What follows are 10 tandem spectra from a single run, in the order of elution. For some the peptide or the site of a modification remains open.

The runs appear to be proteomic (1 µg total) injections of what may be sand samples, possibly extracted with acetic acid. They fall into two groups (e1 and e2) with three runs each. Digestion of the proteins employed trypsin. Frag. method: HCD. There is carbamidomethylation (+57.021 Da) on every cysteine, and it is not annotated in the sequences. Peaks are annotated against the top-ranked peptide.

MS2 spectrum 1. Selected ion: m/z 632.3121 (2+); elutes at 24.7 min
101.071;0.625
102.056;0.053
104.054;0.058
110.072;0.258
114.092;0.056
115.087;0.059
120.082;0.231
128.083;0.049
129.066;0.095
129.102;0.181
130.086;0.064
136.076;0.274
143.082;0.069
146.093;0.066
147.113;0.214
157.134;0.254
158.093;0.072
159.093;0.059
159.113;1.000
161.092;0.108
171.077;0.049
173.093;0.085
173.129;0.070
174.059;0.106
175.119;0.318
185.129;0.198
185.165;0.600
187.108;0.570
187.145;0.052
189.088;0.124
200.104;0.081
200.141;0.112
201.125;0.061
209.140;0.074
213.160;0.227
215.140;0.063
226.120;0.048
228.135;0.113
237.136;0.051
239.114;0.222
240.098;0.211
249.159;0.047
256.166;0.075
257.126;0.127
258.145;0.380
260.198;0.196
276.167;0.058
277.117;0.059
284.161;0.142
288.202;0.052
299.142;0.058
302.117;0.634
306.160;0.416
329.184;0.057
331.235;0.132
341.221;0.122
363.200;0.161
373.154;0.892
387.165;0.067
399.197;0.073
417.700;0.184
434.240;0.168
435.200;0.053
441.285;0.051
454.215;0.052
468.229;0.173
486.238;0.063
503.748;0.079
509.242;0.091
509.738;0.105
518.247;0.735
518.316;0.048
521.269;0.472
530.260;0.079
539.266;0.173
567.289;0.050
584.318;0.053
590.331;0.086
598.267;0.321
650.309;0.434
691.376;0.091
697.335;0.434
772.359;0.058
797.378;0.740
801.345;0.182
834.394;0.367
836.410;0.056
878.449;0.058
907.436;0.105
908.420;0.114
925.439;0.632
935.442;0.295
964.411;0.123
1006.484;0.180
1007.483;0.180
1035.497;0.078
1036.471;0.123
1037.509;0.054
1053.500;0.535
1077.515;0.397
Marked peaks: 175.119 (y1 +R); 306.160 (y2 +M); 435.200 (y3 +E); 598.267 (y4 +Y); 697.335 (y5 +V); 834.394 (y6 +H); 417.700 (y6^2); 935.442 (y7 +T); 468.229 (y7^2); 1006.484 (y8 +A); 503.748 (y8^2); 1077.515 (y9 +A); 539.266 (y9^2); 187.108 (b2 +SV); 258.145 (b3 +A); 329.184 (b4 +A); 567.289 (b6 +TH); 158.093 (y1-NH3); 530.260 (y9-H2O^2); 159.113 (a2); 102.056 (immonium E); 104.054 (immonium M); 110.072 (immonium H); 136.076 (immonium Y); 1007.483 (y8 13C)
Leading candidate: SVAATHVYEMR
Est. probability: 0.99
Not ruled out: n/a
Formula: C54H86N16O17S
Calculated monoisotopic mass: 1262.6078 Da
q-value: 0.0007
Termini: one end was not made by the enzyme

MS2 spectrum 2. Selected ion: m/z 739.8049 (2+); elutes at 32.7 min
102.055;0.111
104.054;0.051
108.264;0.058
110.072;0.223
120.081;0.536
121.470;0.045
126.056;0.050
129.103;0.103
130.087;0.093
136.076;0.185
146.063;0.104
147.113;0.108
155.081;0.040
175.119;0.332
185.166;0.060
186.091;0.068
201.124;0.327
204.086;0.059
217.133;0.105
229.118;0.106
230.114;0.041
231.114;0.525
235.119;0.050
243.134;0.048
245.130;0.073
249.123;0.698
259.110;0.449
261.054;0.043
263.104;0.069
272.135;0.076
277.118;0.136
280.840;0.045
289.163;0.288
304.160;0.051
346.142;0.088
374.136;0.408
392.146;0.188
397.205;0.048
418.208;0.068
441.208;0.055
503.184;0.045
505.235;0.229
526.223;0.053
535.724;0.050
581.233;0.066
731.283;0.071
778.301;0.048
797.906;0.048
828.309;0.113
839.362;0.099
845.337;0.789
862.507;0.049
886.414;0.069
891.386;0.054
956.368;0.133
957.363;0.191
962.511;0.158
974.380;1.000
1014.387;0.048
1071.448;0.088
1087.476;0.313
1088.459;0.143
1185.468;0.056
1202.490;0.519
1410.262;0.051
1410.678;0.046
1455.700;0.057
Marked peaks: 175.119 (y1 +R); 289.163 (y2 +N); 418.208 (y3 +E); 1087.476 (y9); 1202.490 (y10 +D); 277.118 (b2 +EF); 392.146 (b3 +D); 505.235 (b4 +L); 731.283 (b6 +EN(-nh3)); 845.337 (b7 +N); 974.380 (b8 +E); 272.135 (y2-NH3); 535.724 (y9-NH3^2); 1185.468 (y10-NH3); 259.110 (b2-H2O); 374.136 (b3-H2O); 828.309 (b7-NH3); 956.368 (b8-H2O); 957.363 (b8-NH3); 102.055 (a1); 249.123 (a2); 201.124 (int. DL-CO); 229.118 (int. DL); 243.134 (int. LE); 263.104 (int. FD); 120.081 (immonium F)
Leading candidate: EFDLEN(-nh3)NESENR
Est. probability: 0.35
Not ruled out: EFDLENN(-nh3)ESENR 0.35
The site of the modification is ambiguous.

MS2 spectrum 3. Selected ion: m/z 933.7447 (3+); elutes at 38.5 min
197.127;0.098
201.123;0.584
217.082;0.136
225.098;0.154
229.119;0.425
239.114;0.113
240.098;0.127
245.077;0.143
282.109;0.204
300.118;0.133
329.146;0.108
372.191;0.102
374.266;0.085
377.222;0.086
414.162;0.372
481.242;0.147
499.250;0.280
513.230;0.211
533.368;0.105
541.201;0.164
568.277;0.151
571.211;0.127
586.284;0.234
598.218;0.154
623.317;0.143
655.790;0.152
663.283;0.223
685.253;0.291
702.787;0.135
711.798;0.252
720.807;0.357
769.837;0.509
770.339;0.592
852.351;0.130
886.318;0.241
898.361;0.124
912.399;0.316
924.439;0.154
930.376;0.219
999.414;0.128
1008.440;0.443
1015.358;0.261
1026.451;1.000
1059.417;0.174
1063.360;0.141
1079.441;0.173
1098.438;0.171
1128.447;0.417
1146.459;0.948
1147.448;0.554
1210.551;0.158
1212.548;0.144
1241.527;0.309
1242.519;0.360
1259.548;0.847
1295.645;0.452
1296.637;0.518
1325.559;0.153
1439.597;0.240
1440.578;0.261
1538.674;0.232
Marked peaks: 499.250 (y4); 586.284 (y5 +S); 930.376 (y8 +NDD); 1059.417 (y9 +E); 1146.459 (y10 +S); 1259.548 (y11 +I); 229.119 (b2 +EV); 623.317 (b6); 912.399 (b9 +SSD); 1026.451 (b10 +N); 1210.551 (b12 +PS); 1325.559 (b13 +D); 663.283 (b13^2); 1439.597 (b14 +N); 1538.674 (b15 +V); 769.837 (b15^2); 481.242 (y4-H2O); 568.277 (y5-H2O); 1128.447 (y10-H2O); 1241.527 (y11-H2O); 1242.519 (y11-NH3); 1079.441 (y20-NH3^2); 1008.440 (b10-H2O); 711.798 (b14-NH3^2); 201.123 (a2); 217.082 (int. SE); 225.098 (int. HS); 239.114 (int. HT); 282.109 (int. PSD-H2O); 300.118 (int. PSD); 329.146 (int. DNV); 414.162 (int. SDNP); 513.230 (int. PSDNV); 770.339 (b15^2 13C)
Leading candidate: EVISGHSSDNPSDNVISENDDSHTEL with an M+2 precursor
Est. probability: 0.99
Not ruled out: n/a
Formula: C112H173N33O51
Calculated monoisotopic mass: 2796.1958 Da
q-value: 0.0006

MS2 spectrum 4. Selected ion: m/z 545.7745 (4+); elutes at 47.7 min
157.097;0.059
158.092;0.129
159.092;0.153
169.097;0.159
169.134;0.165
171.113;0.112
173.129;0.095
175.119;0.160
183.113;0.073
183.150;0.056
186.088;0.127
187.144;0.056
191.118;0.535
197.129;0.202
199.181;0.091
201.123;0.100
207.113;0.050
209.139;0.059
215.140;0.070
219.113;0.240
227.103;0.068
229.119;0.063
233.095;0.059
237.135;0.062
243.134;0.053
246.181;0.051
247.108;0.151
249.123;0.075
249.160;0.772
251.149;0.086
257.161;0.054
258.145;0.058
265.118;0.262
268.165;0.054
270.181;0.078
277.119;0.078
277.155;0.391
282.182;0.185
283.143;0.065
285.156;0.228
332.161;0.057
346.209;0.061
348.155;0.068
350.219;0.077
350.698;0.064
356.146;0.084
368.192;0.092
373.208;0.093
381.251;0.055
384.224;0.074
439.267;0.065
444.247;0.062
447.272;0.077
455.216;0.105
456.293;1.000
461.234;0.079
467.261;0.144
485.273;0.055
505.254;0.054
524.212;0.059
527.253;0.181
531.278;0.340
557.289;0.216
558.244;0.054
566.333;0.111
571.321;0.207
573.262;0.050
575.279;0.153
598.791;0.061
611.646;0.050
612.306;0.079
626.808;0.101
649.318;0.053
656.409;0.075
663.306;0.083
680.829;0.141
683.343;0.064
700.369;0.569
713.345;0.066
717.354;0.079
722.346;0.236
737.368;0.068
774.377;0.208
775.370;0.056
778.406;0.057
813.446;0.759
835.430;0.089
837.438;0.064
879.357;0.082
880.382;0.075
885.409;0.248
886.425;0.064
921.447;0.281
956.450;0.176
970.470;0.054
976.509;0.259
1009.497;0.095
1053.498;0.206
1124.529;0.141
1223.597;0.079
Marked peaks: 246.181 (y2 +VK); 173.129 (y3^2 +V); 350.698 (y6^2 +PEE); 837.438 (y7 +H); 1009.497 (y9 +GD); 505.254 (y9^2); 1124.529 (y10 +N(deam)); 1223.597 (y11 +V); 612.306 (y11^2); 680.829 (y12^2 +H); 737.368 (y13^2 +I); 835.430 (y15^2 +PV); 557.289 (y15^3); 611.646 (y16^3 +Y); 219.113 (b2 +AF); 348.155 (b3 +E); 663.306 (b12-H2O^2); 191.118 (a2)
Leading candidate: AFEYPVIHVN(deam)GDHPEEVVK
Est. probability: 0.95
Not ruled out: n/a
Formula: C100H146N24O31
Calculated monoisotopic mass: 2179.0586 Da
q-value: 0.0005

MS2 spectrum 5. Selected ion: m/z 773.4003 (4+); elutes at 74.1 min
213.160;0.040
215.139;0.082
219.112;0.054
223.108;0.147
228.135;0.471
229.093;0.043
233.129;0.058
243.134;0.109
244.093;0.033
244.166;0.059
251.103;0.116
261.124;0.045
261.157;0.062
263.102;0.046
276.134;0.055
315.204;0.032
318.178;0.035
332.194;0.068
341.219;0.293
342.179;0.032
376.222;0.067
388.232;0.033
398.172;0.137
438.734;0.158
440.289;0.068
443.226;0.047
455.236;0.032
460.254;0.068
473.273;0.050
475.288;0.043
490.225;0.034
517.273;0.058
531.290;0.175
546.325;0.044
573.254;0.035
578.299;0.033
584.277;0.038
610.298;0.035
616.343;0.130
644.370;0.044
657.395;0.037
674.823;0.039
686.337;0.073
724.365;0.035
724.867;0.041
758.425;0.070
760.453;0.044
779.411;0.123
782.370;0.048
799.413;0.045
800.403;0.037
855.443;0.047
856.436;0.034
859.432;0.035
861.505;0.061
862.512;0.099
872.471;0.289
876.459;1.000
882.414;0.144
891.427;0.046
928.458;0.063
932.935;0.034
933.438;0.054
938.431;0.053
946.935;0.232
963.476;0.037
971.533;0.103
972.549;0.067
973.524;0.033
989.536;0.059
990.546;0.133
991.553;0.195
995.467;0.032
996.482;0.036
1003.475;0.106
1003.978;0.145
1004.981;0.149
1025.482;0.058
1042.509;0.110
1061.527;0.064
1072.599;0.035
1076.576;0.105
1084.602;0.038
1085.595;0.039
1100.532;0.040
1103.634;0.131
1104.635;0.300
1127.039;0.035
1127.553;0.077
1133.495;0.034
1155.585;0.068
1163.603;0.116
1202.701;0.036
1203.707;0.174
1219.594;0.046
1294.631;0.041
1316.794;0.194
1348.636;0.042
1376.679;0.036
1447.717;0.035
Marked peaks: 261.157 (y2 +NK); 332.194 (y3 +A); 460.254 (y4 +Q); 531.290 (y5 +A); 644.370 (y6 +I); 758.425 (y7 +N); 872.471 (y8 +N); 971.533 (y9 +V); 1084.602 (y10 +L); 251.103 (b2 +SY); 398.172 (b3 +F); 963.476 (b8); 1100.532 (b9 +H); 1376.679 (b11 +YL); 1447.717 (b12 +A); 724.365 (b12^2); 882.414 (b15^2 +SND); 946.935 (b16^2 +E); 1003.475 (b17^2 +L); 443.226 (y4-NH3); 855.443 (y8-NH3); 938.431 (b16-NH3^2); 223.108 (a2); 342.179 (int. NNI); 440.289 (int. LLVN); 724.867 (b12^2 13C); 1003.978 (b17^2 13C)
Leading candidate: SYFFPHLAHYLASNDELLVNNIAQANK with an M+1 precursor
Est. probability: 0.90
Not ruled out: n/a
Formula: C142H209N37O41
Calculated monoisotopic mass: 3088.5407 Da
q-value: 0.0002

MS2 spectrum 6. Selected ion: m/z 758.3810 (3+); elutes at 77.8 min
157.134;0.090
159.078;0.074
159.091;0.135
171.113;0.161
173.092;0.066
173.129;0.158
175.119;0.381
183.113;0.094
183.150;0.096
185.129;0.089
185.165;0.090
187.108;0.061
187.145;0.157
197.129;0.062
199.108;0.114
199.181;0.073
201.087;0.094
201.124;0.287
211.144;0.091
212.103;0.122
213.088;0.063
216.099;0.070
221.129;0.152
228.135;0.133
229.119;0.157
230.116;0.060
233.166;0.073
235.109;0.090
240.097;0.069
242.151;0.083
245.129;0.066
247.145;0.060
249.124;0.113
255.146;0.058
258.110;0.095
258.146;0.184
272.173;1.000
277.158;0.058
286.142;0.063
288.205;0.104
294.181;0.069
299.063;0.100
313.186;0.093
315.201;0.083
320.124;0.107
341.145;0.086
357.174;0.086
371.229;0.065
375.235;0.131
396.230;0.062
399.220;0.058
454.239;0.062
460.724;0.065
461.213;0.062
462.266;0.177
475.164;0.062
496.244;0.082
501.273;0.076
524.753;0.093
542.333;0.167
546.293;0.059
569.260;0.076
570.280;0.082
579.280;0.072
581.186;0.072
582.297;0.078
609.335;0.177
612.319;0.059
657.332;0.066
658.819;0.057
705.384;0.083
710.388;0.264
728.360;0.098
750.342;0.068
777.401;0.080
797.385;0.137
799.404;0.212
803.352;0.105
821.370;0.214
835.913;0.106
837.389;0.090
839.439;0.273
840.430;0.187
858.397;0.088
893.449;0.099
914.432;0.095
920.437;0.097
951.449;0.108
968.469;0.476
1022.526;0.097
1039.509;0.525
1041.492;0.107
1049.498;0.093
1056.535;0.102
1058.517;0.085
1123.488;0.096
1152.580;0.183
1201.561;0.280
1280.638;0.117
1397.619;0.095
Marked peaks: 175.119 (y1 +R); 288.205 (y2 +I); 375.235 (y3 +S); 462.266 (y4 +S); 609.335 (y5 +F); 710.388 (y6 +T); 839.439 (y7 +E); 968.469 (y8 +E); 1039.509 (y9 +A); 1152.580 (y10 +I); 612.319 (y11^2 +A); 1280.638 (y12 +G); 893.449 (y17^2); 229.119 (b2 +VE); 357.174 (b3 +Q); 750.342 (b6 +ETY); 821.370 (b7 +A); 920.437 (b8 +V); 951.449 (y8-NH3); 569.260 (b5-H2O); 803.352 (b7-H2O); 201.124 (a2); 228.135 (int. VAG); 242.151 (int. AVA); 313.186 (int. AGAI)
Leading candidate: VEQETYAVAGAIAEETFSSIR with an M+2 precursor
Est. probability: 0.99
Not ruled out: n/a
Formula: C99H155N25O36
Calculated monoisotopic mass: 2270.1067 Da
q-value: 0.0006

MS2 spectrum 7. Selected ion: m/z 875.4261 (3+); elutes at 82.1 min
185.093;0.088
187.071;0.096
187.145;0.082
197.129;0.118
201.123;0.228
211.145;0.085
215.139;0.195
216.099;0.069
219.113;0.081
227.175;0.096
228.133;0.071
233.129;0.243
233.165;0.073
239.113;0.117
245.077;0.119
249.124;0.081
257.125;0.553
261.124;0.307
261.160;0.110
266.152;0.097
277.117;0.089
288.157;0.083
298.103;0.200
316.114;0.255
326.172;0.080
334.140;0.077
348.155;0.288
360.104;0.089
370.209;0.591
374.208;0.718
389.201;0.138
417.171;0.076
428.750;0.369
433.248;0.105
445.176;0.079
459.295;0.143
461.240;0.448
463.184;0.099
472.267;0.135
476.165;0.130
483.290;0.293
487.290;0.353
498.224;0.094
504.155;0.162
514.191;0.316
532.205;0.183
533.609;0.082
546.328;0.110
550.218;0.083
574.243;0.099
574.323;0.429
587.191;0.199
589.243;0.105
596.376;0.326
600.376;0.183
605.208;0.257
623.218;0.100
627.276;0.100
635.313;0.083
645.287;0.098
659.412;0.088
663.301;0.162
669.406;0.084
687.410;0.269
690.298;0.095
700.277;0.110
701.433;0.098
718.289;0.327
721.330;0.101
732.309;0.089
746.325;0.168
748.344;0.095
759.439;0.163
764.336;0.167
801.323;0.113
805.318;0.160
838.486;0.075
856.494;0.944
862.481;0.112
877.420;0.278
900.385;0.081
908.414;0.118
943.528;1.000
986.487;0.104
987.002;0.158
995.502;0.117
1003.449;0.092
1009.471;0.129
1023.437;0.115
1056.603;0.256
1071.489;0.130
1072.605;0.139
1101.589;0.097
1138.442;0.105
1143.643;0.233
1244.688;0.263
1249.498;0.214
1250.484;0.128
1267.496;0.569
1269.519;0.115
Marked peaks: 257.125 (y2 +TH); 370.209 (y3 +I); 483.290 (y4 +I); 596.376 (y5 +L); 759.439 (y6 +Y); 856.494 (y7 +P); 428.750 (y7^2); 943.528 (y8 +S); 472.267 (y8^2); 1056.603 (y9 +I); 1143.643 (y10 +S); 1244.688 (y11 +T); 187.071 (b2 +EG); 316.114 (b3 +E); 463.184 (b4 +F); 550.218 (b5 +S); 663.301 (b6 +L); 764.336 (b7 +T); 1023.437 (b10 +GSD); 1138.442 (b11 +D); 1267.496 (b12 +E); 239.113 (y2-H2O); 838.486 (y7-H2O); 298.103 (b3-H2O); 445.176 (b4-H2O); 532.205 (b5-H2O); 645.287 (b6-H2O); 1249.498 (b12-H2O); 185.093 (int. SP); 187.145 (int. LT-CO); 197.129 (int. LT-H2O); 201.123 (int. SL); 215.139 (int. LT); 227.175 (int. LI); 233.129 (int. PY-CO); 245.077 (int. DE); 249.124 (int. EF-CO); 261.124 (int. PY); 277.117 (int. EF); 288.157 (int. SIS); 334.140 (int. GEF); 348.155 (int. SPY); 360.104 (int. DDE); 374.208 (int. PYL); 389.201 (int. TSIS); 461.240 (int. ISPY); 487.290 (int. PYLI); 600.376 (int. PYLII)
Leading candidate: EGEFSLTGSDDEITSISPYLIITH
Est. probability: 0.99
Not ruled out: n/a
Formula: C116H178N26O43
Calculated monoisotopic mass: 2623.2541 Da
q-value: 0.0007
Termini: one end was not made by the enzyme

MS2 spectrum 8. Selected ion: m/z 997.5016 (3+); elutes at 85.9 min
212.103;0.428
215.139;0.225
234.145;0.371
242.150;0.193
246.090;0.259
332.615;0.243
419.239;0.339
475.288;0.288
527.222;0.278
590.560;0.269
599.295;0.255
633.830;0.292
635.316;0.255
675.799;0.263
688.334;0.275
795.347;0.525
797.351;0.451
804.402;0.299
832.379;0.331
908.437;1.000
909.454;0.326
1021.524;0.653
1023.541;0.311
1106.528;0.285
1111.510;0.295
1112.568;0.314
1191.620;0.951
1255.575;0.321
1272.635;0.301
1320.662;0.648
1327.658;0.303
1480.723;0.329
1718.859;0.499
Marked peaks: 419.239 (y3 +MIR); 635.316 (y5 +TD); 795.347 (y6 +C); 908.437 (y7 +L); 1021.524 (y8 +I); 1191.620 (y10 +GI); 1320.662 (y11 +E); 1272.635 (b12); 527.222 (int. EPNW)
Leading candidate: VLDQATDSTLVEPNWEGIILCTDMIR with an M+1 precursor
Est. probability: 0.90
Not ruled out: n/a
Formula: C129H209N33O44S2
Calculated monoisotopic mass: 2988.4573 Da
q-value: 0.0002

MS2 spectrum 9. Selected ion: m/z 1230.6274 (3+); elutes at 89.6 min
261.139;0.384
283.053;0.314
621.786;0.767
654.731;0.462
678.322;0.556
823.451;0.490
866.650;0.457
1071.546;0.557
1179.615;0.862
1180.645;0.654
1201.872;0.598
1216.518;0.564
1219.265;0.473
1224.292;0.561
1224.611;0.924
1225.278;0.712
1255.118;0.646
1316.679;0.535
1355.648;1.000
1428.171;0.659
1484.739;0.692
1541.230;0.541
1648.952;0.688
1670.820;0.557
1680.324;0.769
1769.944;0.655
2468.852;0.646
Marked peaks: 1179.615 (y10); 1316.679 (y11 +H); 621.786 (b11^2); 1355.648 (b12 +I); 678.322 (b12^2); 1255.118 (b23^2); 1670.820 (b30-NH3^2); 1224.292 (parent-NH3^3)
Leading candidate: ELDEEGLRNDAILVAGSFNSQLHETDLLNYLAK with an M+2 precursor
Est. probability: 0.60
Not ruled out: n/a

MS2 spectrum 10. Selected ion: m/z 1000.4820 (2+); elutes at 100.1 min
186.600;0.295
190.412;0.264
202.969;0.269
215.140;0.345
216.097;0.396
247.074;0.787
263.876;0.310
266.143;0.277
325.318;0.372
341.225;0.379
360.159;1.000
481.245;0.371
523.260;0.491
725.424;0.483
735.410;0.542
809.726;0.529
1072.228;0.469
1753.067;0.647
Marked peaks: -
Leading candidate: none found